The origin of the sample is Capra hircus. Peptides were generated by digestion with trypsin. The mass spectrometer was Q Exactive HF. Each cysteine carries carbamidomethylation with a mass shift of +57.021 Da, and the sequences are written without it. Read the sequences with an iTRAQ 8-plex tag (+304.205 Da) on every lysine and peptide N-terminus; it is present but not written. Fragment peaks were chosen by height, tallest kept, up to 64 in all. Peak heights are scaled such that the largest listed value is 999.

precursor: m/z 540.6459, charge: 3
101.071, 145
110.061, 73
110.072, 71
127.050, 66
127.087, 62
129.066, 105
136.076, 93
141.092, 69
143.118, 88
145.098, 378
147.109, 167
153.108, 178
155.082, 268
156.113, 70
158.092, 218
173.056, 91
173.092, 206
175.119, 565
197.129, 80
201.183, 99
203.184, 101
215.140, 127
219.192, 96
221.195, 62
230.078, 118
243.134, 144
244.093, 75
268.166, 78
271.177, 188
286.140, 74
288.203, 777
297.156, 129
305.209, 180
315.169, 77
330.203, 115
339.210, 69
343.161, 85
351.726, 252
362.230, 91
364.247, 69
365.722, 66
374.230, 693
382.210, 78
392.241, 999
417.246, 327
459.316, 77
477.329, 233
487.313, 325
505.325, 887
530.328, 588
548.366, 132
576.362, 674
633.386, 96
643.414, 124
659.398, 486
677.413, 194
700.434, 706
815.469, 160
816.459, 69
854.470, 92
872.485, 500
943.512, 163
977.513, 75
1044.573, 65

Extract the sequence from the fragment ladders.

Since the precursor at m/z 540.6459 has charge 3+, its neutral mass is 1618.916 Da.

Reading the y ions from the C-terminus, with water plus a proton (19.018) as the start:
y1 175.119: +156.101 = R
y2 288.203: +113.084 = L/I
y3 417.246: +129.043 = E
y4 530.328: +113.082 = L/I
y5 643.414: +113.086 = L/I
y6 700.434: +57.020 = G
y7 815.469: +115.035 = D
y8 872.485: +57.016 = G
y9 943.512: +71.027 = A
y10 1044.573: +101.061 = T
MH+ - last y ion: 575.35 = a gap that fits D + R, after taking off the terminal +304.21 (order open)

The b-ion series, read from the N-terminus, with a start of 1.007 (one proton):
b1 392.241: +391.234 = S with the terminal +304.21
b2 505.325: +113.084 = L/I
b3 576.362: +71.037 = A
b4 677.413: +101.051 = T
b 977.513: +300.100 = an unread stretch

With a calculated mass of 1618.920 Da, SLATAGDGLIELR is the matched peptide. The mass differences alone cannot distinguish L from I.

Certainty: confident, 99%
Annotated peaks: 175.119 [y1+ +R]; 288.203 [y2+ +L]; 417.246 [y3+ +E]; 530.328 [y4+ +I]; 643.414 [y5+ +L]; 700.434 [y6+ +G]; 815.469 [y7+ +D]; 872.485 [y8+ +G]; 943.512 [y9+ +A]; 1044.573 [y10+ +T]; 392.241 [b1+ +S]; 505.325 [b2+ +L]; 576.362 [b3+ +A]; 677.413 [b4+ +T]; 977.513 [b8+]; 158.092 [y1-NH3+]; 271.177 [y2-NH3+]; 854.470 [y8-H2O+]; 487.313 [b2-H2O+]; 659.398 [b4-H2O+]; 364.247 [a1+]; 477.329 [a2+]; 548.366 [a3+]; 101.071 [int AG-CO]; 129.066 [int AG]; 145.098 [int AT-CO]; 155.082 [int AT-H2O]; 173.056 [int GD]; 173.092 [int AT]; 215.140 [int IE-CO]; 230.078 [int GDG]; 243.134 [int IE]; 244.093 [int AGD]; 286.140 [int DGL]; 343.161 [int GDGL]